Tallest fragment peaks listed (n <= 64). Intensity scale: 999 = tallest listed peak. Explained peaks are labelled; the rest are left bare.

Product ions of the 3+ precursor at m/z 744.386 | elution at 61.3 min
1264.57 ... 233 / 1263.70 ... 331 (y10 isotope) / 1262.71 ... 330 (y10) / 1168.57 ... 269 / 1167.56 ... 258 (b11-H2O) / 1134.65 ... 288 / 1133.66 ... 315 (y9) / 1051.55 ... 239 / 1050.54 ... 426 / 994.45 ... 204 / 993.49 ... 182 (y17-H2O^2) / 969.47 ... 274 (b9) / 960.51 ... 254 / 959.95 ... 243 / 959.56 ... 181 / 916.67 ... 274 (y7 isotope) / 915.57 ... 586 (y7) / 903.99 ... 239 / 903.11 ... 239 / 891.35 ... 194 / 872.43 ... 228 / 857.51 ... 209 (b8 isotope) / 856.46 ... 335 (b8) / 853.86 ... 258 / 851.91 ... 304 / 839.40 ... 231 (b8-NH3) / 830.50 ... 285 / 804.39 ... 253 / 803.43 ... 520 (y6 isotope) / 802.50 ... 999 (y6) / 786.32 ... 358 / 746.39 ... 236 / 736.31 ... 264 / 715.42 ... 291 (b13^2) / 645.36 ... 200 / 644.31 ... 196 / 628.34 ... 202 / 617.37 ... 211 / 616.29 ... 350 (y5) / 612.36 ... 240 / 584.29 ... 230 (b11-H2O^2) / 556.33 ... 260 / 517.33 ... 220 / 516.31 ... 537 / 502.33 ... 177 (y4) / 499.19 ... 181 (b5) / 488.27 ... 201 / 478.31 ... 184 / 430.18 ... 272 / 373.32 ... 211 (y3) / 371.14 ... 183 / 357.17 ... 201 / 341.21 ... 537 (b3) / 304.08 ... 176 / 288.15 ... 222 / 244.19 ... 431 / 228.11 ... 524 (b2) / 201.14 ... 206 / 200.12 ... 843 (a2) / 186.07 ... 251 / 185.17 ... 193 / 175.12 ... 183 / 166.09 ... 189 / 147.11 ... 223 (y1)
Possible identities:
1. NLIGTNNEIESMLWNELLK, 0.99
Formula: C98H159N25O32S | Theoretical neutral mass: 2230.1304 Da | Bonds covered: 12 of 18 | From protein: Sulfatase (Nmar_0156, A9A1T3) | Protein positions: 351-369 | Organism: Nitrosopumilus maritimus | Stretches of unproven order: N1-L2, G4-T5, N6-E8, S11-M12

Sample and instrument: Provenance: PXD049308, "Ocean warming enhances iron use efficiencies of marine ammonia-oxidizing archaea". The sample under study is from Nitrosopumilus maritimus SCM1. The sample: strain: SCM1; material: whole cells; medium: trace metal clean medium with 1 mM ammonia. Enzyme used for proteolysis: trypsin. These spectra were measured on Orbitrap Fusion. Fragment m/z values are accurate only to about 0.5.